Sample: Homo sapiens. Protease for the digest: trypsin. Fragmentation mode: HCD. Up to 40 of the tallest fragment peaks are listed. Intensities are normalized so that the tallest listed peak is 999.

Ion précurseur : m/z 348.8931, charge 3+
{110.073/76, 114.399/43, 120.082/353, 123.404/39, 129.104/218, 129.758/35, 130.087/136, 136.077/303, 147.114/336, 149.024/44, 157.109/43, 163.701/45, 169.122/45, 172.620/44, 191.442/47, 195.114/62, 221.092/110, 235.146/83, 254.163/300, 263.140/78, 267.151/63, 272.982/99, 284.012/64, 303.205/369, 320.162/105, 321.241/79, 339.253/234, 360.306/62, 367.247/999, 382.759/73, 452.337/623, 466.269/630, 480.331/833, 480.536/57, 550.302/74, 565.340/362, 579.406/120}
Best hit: RPIIVYGVK
Match probability: 0.99
PTMs: none | Molecular formula: C50H85N13O11 | Calculated monoisotopic mass: 1043.6492 Da | Error: +7.9 ppm | Protein match: Ubiquitin thioesterase ZRANB1 (ZRANB1, Q9UGI0) | Species: Homo sapiens | Measured neutral mass: 1043.657 Da
Peak labels: 147.114 y1, 303.205 y3, 466.269 y4, 565.340 y5, 254.163 b2, 367.247 b3, 480.331 b4, 579.406 b5, 129.104 y1-H2O, 130.087 y1-NH3, 339.253 a3, 452.337 a4, 221.092 int(YG), 235.146 int(VY-CO), 263.140 int(VY), 320.162 int(VYG), 136.077 Y immonium